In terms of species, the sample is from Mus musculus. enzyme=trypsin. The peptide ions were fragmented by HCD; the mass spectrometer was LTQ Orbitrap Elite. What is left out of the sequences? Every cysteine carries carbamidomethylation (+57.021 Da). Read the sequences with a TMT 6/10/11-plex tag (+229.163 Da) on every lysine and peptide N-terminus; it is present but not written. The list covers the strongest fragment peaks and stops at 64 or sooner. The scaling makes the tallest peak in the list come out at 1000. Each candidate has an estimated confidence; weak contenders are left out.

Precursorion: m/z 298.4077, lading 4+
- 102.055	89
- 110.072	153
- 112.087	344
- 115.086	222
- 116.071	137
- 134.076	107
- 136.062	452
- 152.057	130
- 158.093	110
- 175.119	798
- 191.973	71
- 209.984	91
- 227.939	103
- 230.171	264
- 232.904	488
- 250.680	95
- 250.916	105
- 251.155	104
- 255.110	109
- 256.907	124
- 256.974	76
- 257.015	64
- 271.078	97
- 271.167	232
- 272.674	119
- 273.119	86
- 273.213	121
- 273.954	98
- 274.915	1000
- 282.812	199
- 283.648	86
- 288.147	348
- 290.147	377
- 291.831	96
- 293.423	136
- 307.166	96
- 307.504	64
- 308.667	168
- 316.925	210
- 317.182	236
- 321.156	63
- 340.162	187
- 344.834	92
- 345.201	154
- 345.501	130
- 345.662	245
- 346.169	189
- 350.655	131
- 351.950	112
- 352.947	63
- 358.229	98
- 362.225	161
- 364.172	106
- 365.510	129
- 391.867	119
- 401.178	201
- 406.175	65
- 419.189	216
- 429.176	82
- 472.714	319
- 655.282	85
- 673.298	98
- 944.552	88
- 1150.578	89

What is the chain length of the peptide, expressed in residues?
Residue count: 7.

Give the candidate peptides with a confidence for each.
- DRDREDR [99%]

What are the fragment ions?
immonium E: 102.055
immonium R-NH3: 112.087
y1-NH3: 158.093
y1: 175.119
intact tag: 230.171
b2(2+): 251.155
y2-NH3: 273.119
y6(3+): 282.812
y4(2+): 288.147
y2: 290.147
b3(2+): 308.667
b1: 345.201
y5(2+): 345.662
y3-H2O: 401.178
y3: 419.189
y5-NH3: 673.298

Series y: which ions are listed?
y1, y2, y3, y4, y5 and y6.

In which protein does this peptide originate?
ATP-dependent RNA helicase DHX15 (Dhx15, O35286), residues 30 to 36 (other genes whose proteins hold it: 1).

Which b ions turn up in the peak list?
b1, b2 and b3.